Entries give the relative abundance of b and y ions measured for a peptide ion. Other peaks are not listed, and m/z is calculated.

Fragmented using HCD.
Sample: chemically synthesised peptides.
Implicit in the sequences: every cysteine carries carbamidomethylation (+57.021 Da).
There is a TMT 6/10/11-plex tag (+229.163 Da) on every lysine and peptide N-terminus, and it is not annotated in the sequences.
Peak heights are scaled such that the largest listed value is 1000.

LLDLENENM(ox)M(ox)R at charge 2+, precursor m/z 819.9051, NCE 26
175.119:120 <y1>
322.154:30 <y2>
343.254:390 <b1>
456.338:240 <b2>
571.365:1000 <b3>
583.233:110 <y4>
684.449:120 <b4>
712.275:20 <y5>
813.492:210 <b5>
826.318:90 <y6>
927.535:70 <b6>
955.361:40 <y7>
1056.578:190 <b7>
1068.445:270 <y8>
1170.620:80 <b8>
1183.472:80 <y9>
1296.556:100 <y10>
1317.656:40 <b9>
1464.691:30 <b10>

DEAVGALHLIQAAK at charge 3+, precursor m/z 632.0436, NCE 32
345.197:20 <b1>
376.276:120 <y1>
447.313:240 <y2>
474.240:20 <b2>
505.321:90 <y7++>
511.777:1000 <b8++>
518.350:340 <y3>
545.277:20 <b3>
568.319:560 <b9++>
624.861:210 <b10++>
644.345:30 <b4>
646.409:460 <y4>
688.890:130 <b11++>
701.367:50 <b5>
724.409:60 <b12++>
759.493:360 <y5>
759.927:10 <b13++>
772.404:190 <b6>
872.577:130 <y6>
885.488:350 <b7>
1009.636:10 <y7>
1022.547:20 <b8>

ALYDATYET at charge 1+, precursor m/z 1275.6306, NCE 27
301.207:130 <b1>
414.291:250 <b2>
577.355:260 <b3>
692.382:1000 <b4>
763.419:450 <b5>
864.466:590 <b6>
975.431:10 <y8>
1027.530:370 <b7>
1156.572:660 <b8>

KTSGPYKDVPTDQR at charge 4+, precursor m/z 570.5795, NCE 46
175.119:230 <y1>
294.218:40 <b1++>
303.178:1000 <y2>
344.742:30 <b2++>
388.258:60 <b3++>
416.768:140 <b4++>
418.204:20 <y3>
465.295:20 <b5++>
483.973:20 <b7+++>
519.252:20 <y4>
522.315:400 <b8+++>
546.826:40 <b6++>
555.338:60 <b9+++>
587.428:40 <b1>
616.305:130 <y5>
659.714:20 <b12+++>
715.373:170 <y6>
775.508:20 <b3>
782.969:50 <b8++>
830.400:30 <y7>
832.529:40 <b4>
1092.645:10 <b6>

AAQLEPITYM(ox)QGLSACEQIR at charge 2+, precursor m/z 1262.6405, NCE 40
175.119:190 <y1>
301.207:410 <b1>
372.244:460 <b2>
416.262:120 <y3>
500.303:1000 <b3>
545.304:40 <y4>
613.387:440 <b4>
705.335:30 <y5>
742.430:670 <b5>
776.372:90 <y6>
839.482:80 <b6>
863.404:80 <y7>
952.567:100 <b7>
976.488:30 <y8>
1033.510:110 <y9>
1053.614:60 <b8>
1161.568:100 <y10>
1216.677:40 <b9>

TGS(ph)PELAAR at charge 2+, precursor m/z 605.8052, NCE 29
175.119:260 <y1>
246.156:100 <y2>
317.193:190 <y3>
331.218:70 <b1>
388.239:50 <b2>
430.277:250 <y4>
555.238:130 <b3>
656.373:1000 <y6>
781.333:80 <b5>
894.417:60 <b6>
965.454:40 <b7>
1036.491:40 <b8>

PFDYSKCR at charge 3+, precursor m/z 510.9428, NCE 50
175.119:1000 <y1>
327.223:30 <b1>
335.150:130 <y2>
471.755:110 <y5++>
474.291:240 <b2>
589.318:710 <b3>
752.382:70 <b4>
779.440:30 <y4>
839.414:50 <b5>
942.503:50 <y5>
1057.530:30 <y6>
1204.598:40 <y7>

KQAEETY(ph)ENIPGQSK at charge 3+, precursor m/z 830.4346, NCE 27
373.224:200 <y5++>
376.276:30 <y1>
393.766:10 <b3++>
429.766:20 <y6++>
458.287:40 <b4++>
463.308:40 <y2>
522.808:50 <b5++>
573.332:30 <b6++>
591.366:10 <y3>
648.388:40 <y4>
694.847:30 <b7++>
745.441:840 <y5>
759.368:90 <b8++>
816.390:480 <b9++>
858.525:20 <y6>
872.932:1000 <b10++>
921.458:20 <b11++>
972.568:20 <y7>
1013.998:20 <b13++>
1744.856:20 <b10>

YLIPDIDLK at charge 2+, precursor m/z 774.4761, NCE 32
393.234:740 <b1>
489.360:150 <y2>
506.318:1000 <b2>
521.821:30 <y7++>
578.363:50 <y8++>
717.471:120 <y4>
929.551:20 <y6>
1042.635:870 <y7>
1059.592:50 <b7>
1155.719:200 <y8>

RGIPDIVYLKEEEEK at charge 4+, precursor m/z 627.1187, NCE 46
193.639:30 <b1++>
222.150:70 <b2++>
278.692:30 <b3++>
327.218:50 <b4++>
376.276:100 <y1>
384.732:1000 <b5++>
386.271:60 <b1>
441.274:80 <b6++>
443.293:30 <b2>
490.808:70 <b7++>
505.318:70 <y2>
556.377:40 <b3>
572.340:20 <b8++>
625.356:50 <y6++>
634.361:60 <y3>
653.430:10 <b4>
681.898:50 <y7++>
763.404:110 <y4>
768.457:350 <b5>
812.964:20 <y9++>
881.541:70 <b6>
892.446:70 <y5>
980.609:30 <b7>
1143.672:20 <b8>

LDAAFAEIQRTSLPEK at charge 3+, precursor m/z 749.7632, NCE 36
301.689:110 <y3++>
343.254:250 <b1>
376.276:430 <y1>
458.281:700 <b2>
505.318:60 <y2>
529.318:180 <b3>
530.322:80 <y7++>
594.351:30 <y8++>
600.355:290 <b4>
602.371:1000 <y3>
650.893:380 <y9++>
672.877:130 <b10++>
715.455:150 <y4>
723.401:40 <b11++>
747.424:260 <b5>
750.933:130 <y11++>
766.917:100 <b12++>
802.487:170 <y5>
818.461:250 <b6>
823.459:120 <b13++>
824.467:160 <y12++>
859.986:120 <y13++>
895.504:460 <y14++>
903.535:240 <y6>
936.507:130 <b15++>
947.504:540 <b7>
953.018:250 <y15++>
1059.636:30 <y7>
1060.588:180 <b8>
1188.646:90 <b9>
1300.779:20 <y9>
1344.747:30 <b10>
1429.821:30 <y10>
1500.858:20 <y11>
1645.911:30 <b13>
1647.927:40 <y12>
1718.964:10 <y13>